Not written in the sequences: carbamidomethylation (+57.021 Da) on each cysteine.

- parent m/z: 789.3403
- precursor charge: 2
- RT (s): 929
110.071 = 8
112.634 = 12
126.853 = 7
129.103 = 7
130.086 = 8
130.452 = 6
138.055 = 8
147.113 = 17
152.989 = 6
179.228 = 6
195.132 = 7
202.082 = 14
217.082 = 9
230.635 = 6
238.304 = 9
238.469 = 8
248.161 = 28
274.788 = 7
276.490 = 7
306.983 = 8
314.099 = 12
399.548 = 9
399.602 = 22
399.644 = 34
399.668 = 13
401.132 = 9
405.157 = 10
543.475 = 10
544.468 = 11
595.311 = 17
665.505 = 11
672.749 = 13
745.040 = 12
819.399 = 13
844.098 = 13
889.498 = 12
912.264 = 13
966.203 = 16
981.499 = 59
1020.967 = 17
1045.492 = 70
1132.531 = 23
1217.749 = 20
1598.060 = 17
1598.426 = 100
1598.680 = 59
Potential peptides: {"EDSNSPESHM(+15.99)TVTK": "probable, 90%"}
Molecular formula: C62H100N18O28S
Theoretical neutral mass: 1576.6675 Da
Mass error: -0.9 ppm
Share of listed intensity explained: 34%
Bond coverage: 6 of 13
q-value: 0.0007
Source protein: Putative heterogeneous nuclear ribonucleoprotein (A0A3Q0KG14)
Position in protein: 96-109
Protein's organism: Schistosoma mansoni
Observed mass: 1576.666 Da
Interpreted peaks: 147.11 is y1; 248.16 is y2; 595.31 is y5; 819.40 is y7; 1045.49 is y9; 1132.53 is y10; 129.10 is y1-H2O; 130.09 is y1-NH3; 981.50 is y9-CH4SO; 314.10 is b3-H2O; 217.08 is a2; 110.07 is imm. H

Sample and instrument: Sample origin: Schistosoma mansoni. The digest was prepared with trypsin.